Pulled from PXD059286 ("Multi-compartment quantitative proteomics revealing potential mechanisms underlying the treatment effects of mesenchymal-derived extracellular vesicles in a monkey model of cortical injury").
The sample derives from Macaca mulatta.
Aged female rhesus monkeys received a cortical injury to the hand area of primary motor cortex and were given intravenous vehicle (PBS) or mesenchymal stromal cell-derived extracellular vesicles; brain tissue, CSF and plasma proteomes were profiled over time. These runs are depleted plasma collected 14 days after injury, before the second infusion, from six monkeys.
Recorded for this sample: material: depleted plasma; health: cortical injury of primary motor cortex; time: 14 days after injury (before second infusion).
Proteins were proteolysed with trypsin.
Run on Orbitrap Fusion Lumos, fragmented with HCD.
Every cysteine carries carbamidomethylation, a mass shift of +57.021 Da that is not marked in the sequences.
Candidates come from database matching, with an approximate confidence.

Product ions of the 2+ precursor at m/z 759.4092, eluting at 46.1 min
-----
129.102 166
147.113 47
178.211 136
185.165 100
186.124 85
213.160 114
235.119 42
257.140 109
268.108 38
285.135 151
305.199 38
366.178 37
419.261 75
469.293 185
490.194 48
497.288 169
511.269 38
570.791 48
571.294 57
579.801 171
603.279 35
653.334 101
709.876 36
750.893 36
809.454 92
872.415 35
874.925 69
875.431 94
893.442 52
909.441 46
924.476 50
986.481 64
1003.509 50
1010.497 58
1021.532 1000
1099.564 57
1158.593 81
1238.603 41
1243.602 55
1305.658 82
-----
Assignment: VLFHPDYNISGKK (99%)
Mods: none | Theoretical neutral mass: 1516.8038 Da | Precursor mass error: +0.0 ppm | Bonds covered: 10 of 12 | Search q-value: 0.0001 | Residues the ladder does not order: Y7-N8, S10-G11
Peaks accounted for:
y1 147.113
y4 419.261
y7 809.454
y8 924.476
y9 1021.532
y9^2+ 511.269
y10 1158.593
y10^2+ 579.801
y11 1305.658
y11^2+ 653.334
y12^2+ 709.876
b2 213.160
b4 497.288
b8 986.481
b9 1099.564
b11 1243.602
y1-H2O 129.102
y10-H2O^2+ 570.791
a2 185.165
a4 469.293
parent-NH3^2+ 750.893
GK internal 186.124
HP internal 235.119
FH-CO internal 257.140
FH internal 285.135
PDYN internal 490.194
PDYNI internal 603.279
y10-H2O^2+ isotope 571.294